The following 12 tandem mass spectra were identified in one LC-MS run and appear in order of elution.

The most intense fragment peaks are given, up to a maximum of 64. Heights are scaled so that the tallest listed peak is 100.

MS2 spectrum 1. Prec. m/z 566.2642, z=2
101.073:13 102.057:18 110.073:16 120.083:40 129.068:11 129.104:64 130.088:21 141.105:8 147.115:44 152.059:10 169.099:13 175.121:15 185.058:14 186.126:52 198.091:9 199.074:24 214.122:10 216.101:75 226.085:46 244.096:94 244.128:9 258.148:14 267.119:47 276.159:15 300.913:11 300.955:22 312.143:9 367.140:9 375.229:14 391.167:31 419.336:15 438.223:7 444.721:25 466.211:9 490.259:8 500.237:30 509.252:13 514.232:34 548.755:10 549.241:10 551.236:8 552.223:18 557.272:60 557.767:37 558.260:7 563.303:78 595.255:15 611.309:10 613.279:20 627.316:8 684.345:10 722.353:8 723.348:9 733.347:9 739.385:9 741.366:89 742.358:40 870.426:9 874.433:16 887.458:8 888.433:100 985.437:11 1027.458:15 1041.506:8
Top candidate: NEFGGHDVEK - 99%
Share of listed intensity explained: 51% | Taxon: Carnobacterium maltaromaticum | Neutral mass: 1130.514 Da
Identified fragments:
147.115	y1
276.159	y2
375.229	y3
490.259	y4
627.316	y5
684.345	y6
741.366	y7
888.433	y8
444.721	y8^2
244.096	b2
391.167	b3
129.104	y1-18
130.088	y1-17
258.148	y2-18
723.348	y7-18
870.426	y8-18
500.237	y9-18^2
226.085	b2-18
216.101	a2
367.140	internal-GGHD
102.057	E immonium
110.073	H immonium
120.083	F immonium

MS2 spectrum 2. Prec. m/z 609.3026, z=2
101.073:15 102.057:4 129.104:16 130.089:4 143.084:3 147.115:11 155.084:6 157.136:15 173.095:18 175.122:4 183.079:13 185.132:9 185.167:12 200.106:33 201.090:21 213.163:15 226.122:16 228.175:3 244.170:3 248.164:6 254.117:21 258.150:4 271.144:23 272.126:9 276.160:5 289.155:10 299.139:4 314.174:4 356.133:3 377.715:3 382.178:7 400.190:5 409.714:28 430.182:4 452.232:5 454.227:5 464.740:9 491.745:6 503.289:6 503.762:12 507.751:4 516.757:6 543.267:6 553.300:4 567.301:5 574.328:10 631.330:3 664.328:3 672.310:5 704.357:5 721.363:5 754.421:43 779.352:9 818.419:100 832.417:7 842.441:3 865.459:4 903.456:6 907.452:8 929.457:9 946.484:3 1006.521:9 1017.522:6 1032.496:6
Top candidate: EAAQPM(ox)ANIEK - 99%
Share of listed intensity explained: 69% | Neutral mass: 1216.591 Da
Identified fragments:
147.115	y1
276.160	y2
503.289	y4
574.328	y5
721.363	y6
818.419	y7
409.714	y7^2
946.484	y8
1017.522	y9
201.090	b2
272.126	b3
400.190	b4
129.104	y1-18
130.089	y1-17
258.150	y2-18
754.421	y7-64
377.715	y7-64^2
929.457	y8-17
464.740	y8-18^2
183.079	b2-18
254.117	b3-18
382.178	b4-18
102.057	a1
173.095	a2
143.084	internal-AA
200.106	internal-AQ
226.122	internal-QP
271.144	internal-AAQ
430.182	internal-PM(ox)AN
543.267	internal-PM(ox)ANI
672.310	internal-PM(ox)ANIE
101.073	Q immonium
Likely also present: AIEAGAHAYASR (2+), giving y1 175.122, b2 185.132, b3 314.174, y5 567.301, y6 704.357, y8 832.417, y9 903.456, y10 1032.496

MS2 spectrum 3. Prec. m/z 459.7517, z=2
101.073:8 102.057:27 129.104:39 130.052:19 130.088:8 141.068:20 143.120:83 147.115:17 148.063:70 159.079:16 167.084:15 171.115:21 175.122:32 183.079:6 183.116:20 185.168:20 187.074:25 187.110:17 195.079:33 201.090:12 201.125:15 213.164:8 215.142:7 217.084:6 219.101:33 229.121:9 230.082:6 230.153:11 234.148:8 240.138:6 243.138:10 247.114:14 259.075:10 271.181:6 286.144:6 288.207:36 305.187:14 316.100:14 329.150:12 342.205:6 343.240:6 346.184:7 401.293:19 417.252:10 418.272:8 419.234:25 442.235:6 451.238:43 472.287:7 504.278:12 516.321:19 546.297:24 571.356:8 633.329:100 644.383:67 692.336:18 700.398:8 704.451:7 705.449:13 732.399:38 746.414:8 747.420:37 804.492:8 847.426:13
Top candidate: TKIEVEAE - 90%
Share of listed intensity explained: 19% | Taxon: Carnobacterium divergens | Neutral mass: 917.489 Da
Identified fragments:
148.063	y1
219.101	y2
230.153	b2
343.240	b3
472.287	b4
571.356	b5
700.398	b6
130.052	y1-18
201.090	y2-18
451.238	prec-17^2
102.057	E immonium

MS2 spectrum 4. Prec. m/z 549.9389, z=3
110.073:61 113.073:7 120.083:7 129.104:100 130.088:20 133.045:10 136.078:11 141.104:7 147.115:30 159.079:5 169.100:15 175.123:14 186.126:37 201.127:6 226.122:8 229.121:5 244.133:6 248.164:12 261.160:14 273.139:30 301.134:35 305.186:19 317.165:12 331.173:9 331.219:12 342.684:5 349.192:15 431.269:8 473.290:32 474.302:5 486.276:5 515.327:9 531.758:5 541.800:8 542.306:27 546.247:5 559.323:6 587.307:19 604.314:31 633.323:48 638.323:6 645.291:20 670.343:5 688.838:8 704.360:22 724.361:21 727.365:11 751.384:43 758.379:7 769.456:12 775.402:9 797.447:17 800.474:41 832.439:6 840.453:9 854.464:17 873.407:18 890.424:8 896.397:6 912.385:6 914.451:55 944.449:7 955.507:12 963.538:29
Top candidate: KEQGSDIDAAC(cam)GQLR - 90%
Share of listed intensity explained: 18% | Neutral mass: 1646.795 Da
Identified fragments:
175.123	y1
473.290	y4
633.323	y5
317.165	y5^2
704.360	y6
775.402	y7
890.424	y8
645.291	b6
758.379	b7
873.407	b8
944.449	b9
133.045	C(cam) immonium
Likely also present: HYGALQGLNK (2+), giving y1 147.115, y2 261.160, b2 301.134, y4 431.269, b6 670.343, b7 727.365, y8 800.474, b8 840.453, y9 963.538

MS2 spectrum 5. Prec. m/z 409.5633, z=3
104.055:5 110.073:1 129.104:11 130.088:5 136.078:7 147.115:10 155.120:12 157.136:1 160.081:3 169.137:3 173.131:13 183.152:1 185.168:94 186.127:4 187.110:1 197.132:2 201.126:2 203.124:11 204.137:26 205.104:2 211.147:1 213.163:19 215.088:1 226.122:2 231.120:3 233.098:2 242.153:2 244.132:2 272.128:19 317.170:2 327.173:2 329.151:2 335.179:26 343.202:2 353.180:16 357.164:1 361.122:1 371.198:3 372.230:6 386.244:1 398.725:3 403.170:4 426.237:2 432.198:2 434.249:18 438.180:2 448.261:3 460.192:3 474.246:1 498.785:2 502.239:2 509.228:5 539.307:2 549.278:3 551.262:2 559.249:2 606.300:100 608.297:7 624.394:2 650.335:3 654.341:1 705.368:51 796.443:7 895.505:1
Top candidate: VMTVGDHQLVK - 90%
Share of listed intensity explained: 12% | Taxon: Carnobacterium divergens | Neutral mass: 1225.668 Da
Identified fragments:
147.115	y1
624.394	y5
796.443	y7
398.725	y7^2
895.505	y8
448.261	y8^2
498.785	y9^2
231.120	b2
129.104	y1-18
130.088	y1-17
203.124	a2
104.055	M immonium
110.073	H immonium
Likely also present: IVGDVMGK (2+), giving y2 204.137, b2 213.163, y3 335.179, y4 434.249, y5 549.278, y6 606.300, y7 705.368

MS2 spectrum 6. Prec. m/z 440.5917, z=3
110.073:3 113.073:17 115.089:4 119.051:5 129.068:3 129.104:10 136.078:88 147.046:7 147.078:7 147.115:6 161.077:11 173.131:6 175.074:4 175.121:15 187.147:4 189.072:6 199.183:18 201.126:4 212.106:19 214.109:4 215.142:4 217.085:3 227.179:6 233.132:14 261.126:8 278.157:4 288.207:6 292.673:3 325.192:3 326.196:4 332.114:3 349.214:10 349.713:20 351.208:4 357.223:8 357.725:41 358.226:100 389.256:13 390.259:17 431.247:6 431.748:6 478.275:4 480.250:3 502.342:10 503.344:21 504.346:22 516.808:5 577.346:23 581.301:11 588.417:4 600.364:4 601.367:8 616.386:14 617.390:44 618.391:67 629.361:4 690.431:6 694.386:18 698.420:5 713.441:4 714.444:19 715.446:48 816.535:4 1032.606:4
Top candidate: SSISEDLTIVKK - 90%
Share of listed intensity explained: 5% | Neutral mass: 1318.753 Da
Identified fragments:
147.115	y1
588.417	y5
816.535	y7
1032.606	y9
516.808	y9^2
175.074	b2
129.104	y1-18
147.078	a2

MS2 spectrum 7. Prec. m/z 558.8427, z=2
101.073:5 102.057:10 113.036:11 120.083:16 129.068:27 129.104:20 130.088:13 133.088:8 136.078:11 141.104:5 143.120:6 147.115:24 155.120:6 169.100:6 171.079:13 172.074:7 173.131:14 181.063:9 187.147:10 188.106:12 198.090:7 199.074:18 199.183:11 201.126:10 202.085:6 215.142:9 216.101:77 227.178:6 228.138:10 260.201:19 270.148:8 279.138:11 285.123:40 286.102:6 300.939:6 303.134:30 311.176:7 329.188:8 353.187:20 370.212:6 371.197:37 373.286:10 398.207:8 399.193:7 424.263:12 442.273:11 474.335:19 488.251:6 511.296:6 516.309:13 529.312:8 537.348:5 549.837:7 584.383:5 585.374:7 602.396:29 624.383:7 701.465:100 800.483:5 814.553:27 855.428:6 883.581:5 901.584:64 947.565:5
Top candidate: TNSIVQTIIK - 99%
Share of listed intensity explained: 68% | Taxon: Carnobacterium divergens | Neutral mass: 1115.671 Da
Identified fragments:
147.115	y1
260.201	y2
373.286	y3
474.335	y4
602.396	y5
701.465	y6
814.553	y7
901.584	y8
216.101	b2
303.134	b3
129.104	y1-18
130.088	y1-17
584.383	y5-18
585.374	y5-17
883.581	y8-18
198.090	b2-18
199.074	b2-17
285.123	b3-18
398.207	b4-18
399.193	b4-17
188.106	a2
549.837	prec-18^2
173.131	internal-SI-28
187.147	internal-TI-28
199.183	internal-II-28
201.126	internal-SI
202.085	internal-NS
215.142	internal-TI
227.178	internal-II
228.138	internal-VQ
311.176	internal-VQT-18
329.188	internal-VQT
442.273	internal-IVQT
101.073	Q immonium

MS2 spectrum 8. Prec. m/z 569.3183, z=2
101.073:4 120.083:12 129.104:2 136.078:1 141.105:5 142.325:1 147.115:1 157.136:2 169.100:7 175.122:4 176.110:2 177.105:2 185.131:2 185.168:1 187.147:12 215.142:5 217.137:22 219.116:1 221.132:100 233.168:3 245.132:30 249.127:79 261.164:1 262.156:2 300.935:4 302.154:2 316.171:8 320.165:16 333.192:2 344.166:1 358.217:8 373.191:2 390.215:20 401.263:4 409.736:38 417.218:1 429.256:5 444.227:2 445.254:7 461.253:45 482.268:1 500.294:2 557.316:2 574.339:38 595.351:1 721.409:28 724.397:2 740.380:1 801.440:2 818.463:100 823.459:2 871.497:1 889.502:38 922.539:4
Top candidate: TFAPFIAGASR - 90%
Share of listed intensity explained: 92% | Neutral mass: 1136.622 Da
Identified fragments:
175.122	y1
262.156	y2
333.192	y3
390.215	y4
461.253	y5
574.339	y6
721.409	y7
818.463	y8
409.736	y8^2
889.502	y9
445.254	y9^2
249.127	b2
320.165	b3
417.218	b4
373.191	y4-17
444.227	y5-17
557.316	y6-17
801.440	y8-17
871.497	y9-18
302.154	b3-18
221.132	a2
141.105	internal-AP-28
157.136	internal-IA-28
169.100	internal-AP
185.131	internal-IA
217.137	internal-PF-28
219.116	internal-FA
233.168	internal-FI-28
245.132	internal-PF
261.164	internal-FI
316.171	internal-FAP
358.217	internal-PFI
429.256	internal-APFI
120.083	F immonium
Likely also present: TIVVEIATYK (2+), giving y1 147.115, b2 215.142, y4 482.268, y5 595.351, y6 724.397, y8 922.539

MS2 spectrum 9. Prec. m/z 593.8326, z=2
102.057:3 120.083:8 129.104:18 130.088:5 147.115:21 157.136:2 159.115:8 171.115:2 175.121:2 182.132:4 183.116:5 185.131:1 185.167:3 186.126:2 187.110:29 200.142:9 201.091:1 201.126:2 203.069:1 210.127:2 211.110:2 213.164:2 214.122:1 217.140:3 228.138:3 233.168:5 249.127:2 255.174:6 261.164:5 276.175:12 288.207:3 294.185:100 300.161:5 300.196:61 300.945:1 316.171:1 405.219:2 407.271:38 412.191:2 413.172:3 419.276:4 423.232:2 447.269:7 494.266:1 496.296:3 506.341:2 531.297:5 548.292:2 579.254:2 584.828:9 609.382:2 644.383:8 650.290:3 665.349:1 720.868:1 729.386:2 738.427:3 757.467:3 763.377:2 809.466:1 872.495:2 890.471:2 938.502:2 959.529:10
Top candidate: QVSDILNELR - 90%
Share of listed intensity explained: 14% | Taxon: Carnobacterium divergens | Neutral mass: 1185.651 Da
Identified fragments:
175.121	y1
288.207	y2
531.297	y4
644.383	y5
757.467	y6
872.495	y7
959.529	y8
228.138	b2
210.127	b2-18
211.110	b2-17
412.191	b4-18
413.172	b4-17
200.142	a2
584.828	prec-18^2
102.057	E immonium

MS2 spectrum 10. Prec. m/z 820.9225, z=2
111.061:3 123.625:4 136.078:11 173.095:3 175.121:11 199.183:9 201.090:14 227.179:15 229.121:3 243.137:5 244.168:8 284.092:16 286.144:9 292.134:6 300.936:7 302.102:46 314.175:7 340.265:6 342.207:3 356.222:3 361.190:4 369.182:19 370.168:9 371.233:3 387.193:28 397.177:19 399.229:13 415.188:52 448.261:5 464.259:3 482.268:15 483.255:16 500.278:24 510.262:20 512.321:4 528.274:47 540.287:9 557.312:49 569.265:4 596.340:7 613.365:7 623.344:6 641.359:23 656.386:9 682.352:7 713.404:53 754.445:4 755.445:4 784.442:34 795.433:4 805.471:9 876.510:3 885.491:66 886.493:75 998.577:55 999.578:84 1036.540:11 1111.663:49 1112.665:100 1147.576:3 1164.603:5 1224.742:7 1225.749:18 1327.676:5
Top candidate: EAIYQC(cam)APFIGFPK - 90%
Share of listed intensity explained: 9% | Neutral mass: 1639.830 Da
Identified fragments:
244.168	y2
448.261	y4
805.471	y7
876.510	y8
1036.540	y9
1164.603	y10
1327.676	y11
201.090	b2
314.175	b3
510.262	y9-17^2
1147.576	y10-17
173.095	a2
136.078	Y immonium

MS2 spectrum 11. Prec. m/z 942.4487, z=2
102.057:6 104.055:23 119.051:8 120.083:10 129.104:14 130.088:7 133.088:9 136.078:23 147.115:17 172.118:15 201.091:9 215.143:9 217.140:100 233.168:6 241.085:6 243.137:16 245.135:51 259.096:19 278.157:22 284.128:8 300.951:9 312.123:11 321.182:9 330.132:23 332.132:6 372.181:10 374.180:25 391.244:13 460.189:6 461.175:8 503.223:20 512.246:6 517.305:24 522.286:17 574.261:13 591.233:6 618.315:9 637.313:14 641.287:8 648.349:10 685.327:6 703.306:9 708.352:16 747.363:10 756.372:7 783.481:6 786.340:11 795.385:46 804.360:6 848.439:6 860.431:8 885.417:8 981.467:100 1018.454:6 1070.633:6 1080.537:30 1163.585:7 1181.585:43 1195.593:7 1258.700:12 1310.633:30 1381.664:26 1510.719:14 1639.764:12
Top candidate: MIEEAETVWSADMIMK - 99%
Share of listed intensity explained: 77% | Taxon: Carnobacterium divergens | Neutral mass: 1882.883 Da
Identified fragments:
147.115	y1
278.157	y2
391.244	y3
522.286	y4
637.313	y5
708.352	y6
795.385	y7
981.467	y8
1080.537	y9
1181.585	y10
1310.633	y11
1381.664	y12
1510.719	y13
1639.764	y14
245.135	b2
374.180	b3
503.223	b4
574.261	b5
703.306	b6
804.360	b7
129.104	y1-18
130.088	y1-17
1163.585	y10-18
786.340	b7-18
885.417	b8-18
217.140	a2
201.091	internal-EA
215.143	internal-IE-28
241.085	internal-EE-18
243.137	internal-IE
259.096	internal-EE
312.123	internal-EEA-18
330.132	internal-EEA
372.181	internal-IEE
460.189	internal-WSAD
102.057	E immonium
104.055	M immonium

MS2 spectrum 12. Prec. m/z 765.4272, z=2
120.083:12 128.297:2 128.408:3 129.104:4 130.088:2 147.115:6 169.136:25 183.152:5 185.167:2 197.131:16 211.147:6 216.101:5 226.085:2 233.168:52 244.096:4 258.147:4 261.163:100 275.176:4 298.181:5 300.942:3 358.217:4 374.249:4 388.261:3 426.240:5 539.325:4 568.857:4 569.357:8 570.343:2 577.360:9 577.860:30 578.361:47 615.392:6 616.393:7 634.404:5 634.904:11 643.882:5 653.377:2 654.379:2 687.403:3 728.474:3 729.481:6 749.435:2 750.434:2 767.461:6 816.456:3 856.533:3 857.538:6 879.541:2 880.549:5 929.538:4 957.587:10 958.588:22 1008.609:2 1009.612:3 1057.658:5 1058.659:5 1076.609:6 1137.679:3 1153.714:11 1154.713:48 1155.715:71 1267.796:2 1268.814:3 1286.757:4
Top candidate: NEPLFLEAVLQEK - 90%
Share of listed intensity explained: 10% | Taxon: Carnobacterium divergens | Neutral mass: 1528.840 Da
Identified fragments:
147.115	y1
687.403	y6
816.456	y7
929.538	y8
1076.609	y9
1286.757	y11
643.882	y11^2
244.096	b2
129.104	y1-18
130.088	y1-17
258.147	y2-18
226.085	b2-18
216.101	a2
120.083	F immonium

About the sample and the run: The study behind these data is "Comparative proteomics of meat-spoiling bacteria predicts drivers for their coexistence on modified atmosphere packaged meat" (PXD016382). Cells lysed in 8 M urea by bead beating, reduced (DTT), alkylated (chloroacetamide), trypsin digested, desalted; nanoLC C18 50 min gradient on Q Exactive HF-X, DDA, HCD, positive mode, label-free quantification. Conditions of this sample: material: bacterial cells; medium: meat simulation medium; time: exponential growth phase. Proteolytic enzyme: trypsin. Spectra were acquired by HCD fragmentation; the instrument was Q Exactive HF-X.